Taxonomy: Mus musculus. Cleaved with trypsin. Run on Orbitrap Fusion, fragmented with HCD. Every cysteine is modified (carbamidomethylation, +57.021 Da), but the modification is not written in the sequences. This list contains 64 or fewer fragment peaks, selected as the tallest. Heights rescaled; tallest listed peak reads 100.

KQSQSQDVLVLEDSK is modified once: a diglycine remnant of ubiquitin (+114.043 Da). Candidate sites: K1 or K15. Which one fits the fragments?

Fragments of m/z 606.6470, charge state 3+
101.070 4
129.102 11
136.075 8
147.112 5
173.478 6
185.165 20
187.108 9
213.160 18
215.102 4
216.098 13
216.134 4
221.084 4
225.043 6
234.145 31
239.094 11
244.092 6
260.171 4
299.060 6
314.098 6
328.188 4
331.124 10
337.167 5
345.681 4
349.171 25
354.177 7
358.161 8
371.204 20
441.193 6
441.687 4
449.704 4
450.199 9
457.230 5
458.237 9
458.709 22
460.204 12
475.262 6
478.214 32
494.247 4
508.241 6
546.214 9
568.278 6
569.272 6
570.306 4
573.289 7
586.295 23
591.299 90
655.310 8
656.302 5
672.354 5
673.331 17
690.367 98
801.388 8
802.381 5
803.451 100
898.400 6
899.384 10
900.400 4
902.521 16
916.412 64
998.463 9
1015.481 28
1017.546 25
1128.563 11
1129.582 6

y5 at 591.299, y6 at 690.367 and y7 at 803.451 can be explained by K1 but not by K15. The peptide is K[GG]QSQSQDVLVLEDSK, with the modification on K1.

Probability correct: 99%
Fragment matches: y1 147.112, y2 234.145, y3 349.171, y4 478.214, y5 591.299, y6 690.367, y7 803.451, y8 902.521, y9 1017.546, b2 371.204, b3 458.237, b4 586.295, b5 673.331, b5++ 337.167, b6 801.388, b7 916.412, b7++ 458.709, b8 1015.481, b8++ 508.241, b9 1128.563, y1-H2O 129.102, y2-H2O 216.134, y4-H2O 460.204, y5-H2O 573.289, y6-H2O 672.354, b2-NH3 354.177, b4-H2O 568.278, b4-NH3 569.272, b5-H2O 655.310, b5-NH3 656.302, b7-H2O 898.400, b7-NH3 899.384, b7-H2O++ 449.704, b7-NH3++ 450.199, b8-NH3 998.463, internal VL-CO 185.165, internal DV-CO 187.108, internal VL 213.160, internal DV 215.102, internal QS 216.098, internal QD 244.092, internal DVL 328.188, internal SQD 331.124, internal LED 358.161, internal VLED 457.230, immonium Q 101.070